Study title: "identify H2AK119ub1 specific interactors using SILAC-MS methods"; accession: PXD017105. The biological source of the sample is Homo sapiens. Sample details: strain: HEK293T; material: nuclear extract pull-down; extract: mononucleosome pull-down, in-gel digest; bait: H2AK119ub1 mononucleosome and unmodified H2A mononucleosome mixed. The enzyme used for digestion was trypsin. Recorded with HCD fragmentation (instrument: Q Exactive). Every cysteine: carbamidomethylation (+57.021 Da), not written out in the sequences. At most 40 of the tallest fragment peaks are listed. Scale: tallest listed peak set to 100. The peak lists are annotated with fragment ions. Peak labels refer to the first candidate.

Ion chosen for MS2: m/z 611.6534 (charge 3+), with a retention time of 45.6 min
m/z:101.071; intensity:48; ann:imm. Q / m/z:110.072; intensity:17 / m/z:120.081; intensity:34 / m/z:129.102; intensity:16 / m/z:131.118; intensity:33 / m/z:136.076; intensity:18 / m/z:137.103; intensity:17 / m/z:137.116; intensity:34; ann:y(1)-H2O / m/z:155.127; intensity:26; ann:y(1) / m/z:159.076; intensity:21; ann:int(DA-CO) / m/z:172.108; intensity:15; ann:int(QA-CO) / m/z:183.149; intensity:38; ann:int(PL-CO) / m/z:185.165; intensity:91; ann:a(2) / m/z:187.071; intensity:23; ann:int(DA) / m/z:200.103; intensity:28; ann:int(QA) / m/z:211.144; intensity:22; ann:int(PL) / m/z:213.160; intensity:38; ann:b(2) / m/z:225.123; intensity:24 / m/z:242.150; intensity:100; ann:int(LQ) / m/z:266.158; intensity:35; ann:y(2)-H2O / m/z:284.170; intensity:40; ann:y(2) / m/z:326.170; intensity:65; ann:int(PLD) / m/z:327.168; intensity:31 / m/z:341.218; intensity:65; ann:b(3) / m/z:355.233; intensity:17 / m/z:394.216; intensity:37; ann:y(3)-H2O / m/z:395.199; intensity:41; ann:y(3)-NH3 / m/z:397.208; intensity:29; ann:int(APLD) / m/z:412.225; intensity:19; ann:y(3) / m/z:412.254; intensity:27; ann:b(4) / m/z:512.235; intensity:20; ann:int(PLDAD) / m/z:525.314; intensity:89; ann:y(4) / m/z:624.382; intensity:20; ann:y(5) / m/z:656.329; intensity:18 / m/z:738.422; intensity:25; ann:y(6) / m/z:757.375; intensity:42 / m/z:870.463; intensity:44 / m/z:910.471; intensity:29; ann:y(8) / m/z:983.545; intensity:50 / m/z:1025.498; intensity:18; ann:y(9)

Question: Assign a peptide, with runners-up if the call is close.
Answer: {"LVQAPLDADGDNVLQEK[Label:13C(6)15N(2)]": "almost certain, 99%"}

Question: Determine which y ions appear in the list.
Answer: y1, y2, y3, y4, y5, y6, y8 and y9.

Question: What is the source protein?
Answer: Kinesin-like protein KIF23 (KIF23, Q02241), residues 309 to 325.

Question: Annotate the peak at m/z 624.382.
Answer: The peak at m/z 624.382 is the ion y(5), which here means the last 5 residues (VLQEK), charge 1+.

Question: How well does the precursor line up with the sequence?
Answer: A theoretical m/z of 611.6542 puts the error at -1.3 ppm.